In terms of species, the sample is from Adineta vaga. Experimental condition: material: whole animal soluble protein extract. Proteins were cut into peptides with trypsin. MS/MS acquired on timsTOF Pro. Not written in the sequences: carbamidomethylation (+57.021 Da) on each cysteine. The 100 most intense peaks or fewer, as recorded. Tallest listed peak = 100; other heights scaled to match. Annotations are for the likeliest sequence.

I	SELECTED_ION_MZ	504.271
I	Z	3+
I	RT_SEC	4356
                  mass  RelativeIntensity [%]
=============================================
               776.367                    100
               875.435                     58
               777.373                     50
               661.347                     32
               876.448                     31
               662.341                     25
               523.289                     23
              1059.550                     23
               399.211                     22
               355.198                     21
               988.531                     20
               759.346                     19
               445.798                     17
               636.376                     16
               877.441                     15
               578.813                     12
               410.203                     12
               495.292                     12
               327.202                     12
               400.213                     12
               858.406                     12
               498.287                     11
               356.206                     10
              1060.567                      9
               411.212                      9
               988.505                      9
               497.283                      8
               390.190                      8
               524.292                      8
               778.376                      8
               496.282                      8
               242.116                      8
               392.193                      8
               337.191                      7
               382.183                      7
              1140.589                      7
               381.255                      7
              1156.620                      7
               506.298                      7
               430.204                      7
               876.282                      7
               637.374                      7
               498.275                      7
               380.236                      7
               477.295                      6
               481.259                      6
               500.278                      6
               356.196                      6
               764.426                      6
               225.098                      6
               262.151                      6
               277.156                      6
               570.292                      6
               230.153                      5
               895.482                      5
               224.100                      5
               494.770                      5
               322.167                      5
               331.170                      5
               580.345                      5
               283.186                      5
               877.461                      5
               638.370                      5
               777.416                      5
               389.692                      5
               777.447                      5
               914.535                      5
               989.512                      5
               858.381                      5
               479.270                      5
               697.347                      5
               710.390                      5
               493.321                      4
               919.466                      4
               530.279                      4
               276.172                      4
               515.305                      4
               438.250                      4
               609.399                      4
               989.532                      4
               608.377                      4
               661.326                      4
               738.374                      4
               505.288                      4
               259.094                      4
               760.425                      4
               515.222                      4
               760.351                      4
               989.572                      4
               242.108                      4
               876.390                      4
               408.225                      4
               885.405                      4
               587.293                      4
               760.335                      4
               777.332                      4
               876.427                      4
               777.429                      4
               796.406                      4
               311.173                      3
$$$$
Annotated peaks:
y2+ +SR	262.151
y3+ +H	399.211
y4+ +V	498.275
y5+ +Y	661.347
y5++	331.170
y6+ +D	776.367
y7+ +V	875.435
y8+ +L	988.531
y8++	494.770
y9+ +A	1059.550
y9++	530.279
y10+ +P	1156.620
y10++	578.813
b3+ +PSG	242.116
b4+ +I	355.198
b6+ +PA	523.289
b7+ +L	636.376
y3-NH3+	382.183
y4-NH3+	481.259
y5-H2O++	322.167
y6-NH3+	759.346
y7-NH3+	858.406
y10-NH3++	570.292
b3-H2O+	224.100
b4-H2O+	337.191
a4+	327.202
a6+	495.292
a7+	608.377
internal HS	225.098
internal DYVH	515.222
y3+ 13C	400.213
b6+ 13C	524.292
b7+ 13C	637.374
y6-NH3+ 13C	760.351
y6+ 13C	777.373
y8+ 13C	989.532
Interpretation: PSGIPALVDYVHSR
ID confidence: 99%
PTMs: none
Formula: C68H107N19O20
Share of listed intensity explained: 57%
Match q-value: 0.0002
Precursor neutral mass: 1509.791 Da
Order taken from the database: P1-G3, S13-R14